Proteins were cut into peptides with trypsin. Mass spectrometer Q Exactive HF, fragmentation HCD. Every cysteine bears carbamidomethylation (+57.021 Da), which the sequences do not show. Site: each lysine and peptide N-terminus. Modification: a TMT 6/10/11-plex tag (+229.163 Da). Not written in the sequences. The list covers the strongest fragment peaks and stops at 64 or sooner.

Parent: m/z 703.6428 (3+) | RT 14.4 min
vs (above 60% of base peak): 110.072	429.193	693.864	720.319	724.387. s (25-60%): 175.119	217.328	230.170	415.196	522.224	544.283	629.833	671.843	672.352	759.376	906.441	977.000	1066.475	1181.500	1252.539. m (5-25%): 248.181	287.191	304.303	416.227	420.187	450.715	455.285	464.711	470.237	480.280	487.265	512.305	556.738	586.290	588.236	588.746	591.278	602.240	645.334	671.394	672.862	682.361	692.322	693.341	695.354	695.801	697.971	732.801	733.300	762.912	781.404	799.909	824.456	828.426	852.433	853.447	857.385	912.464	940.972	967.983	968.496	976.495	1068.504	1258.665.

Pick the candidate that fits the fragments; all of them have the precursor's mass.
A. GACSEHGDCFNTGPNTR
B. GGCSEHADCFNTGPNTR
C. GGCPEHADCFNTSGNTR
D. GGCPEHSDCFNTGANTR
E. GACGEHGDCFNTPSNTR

Select B (GGCSEHADCFNTGPNTR).

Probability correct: 99%
Ions assigned: 110.072: imm H | 175.119: y1 | 230.170: whole tag | 287.191: b1 | 420.187: b6-H2O++ | 429.193: b6++ | 464.711: b7++ | 470.237: y4-NH3 | 487.265: y4 | 522.224: b8++ | 544.283: y5 | 591.278: b4 | 602.240: b9++ | 645.334: y6 | 692.322: a5 | 697.971: precursor-NH3+++ | 720.319: b5 | 732.801: b11++ | 733.300: b11++ isotope | 759.376: y7 | 857.385: b6 | 906.441: y8 | 1066.475: y9 | 1181.500: y10 | 1252.539: y11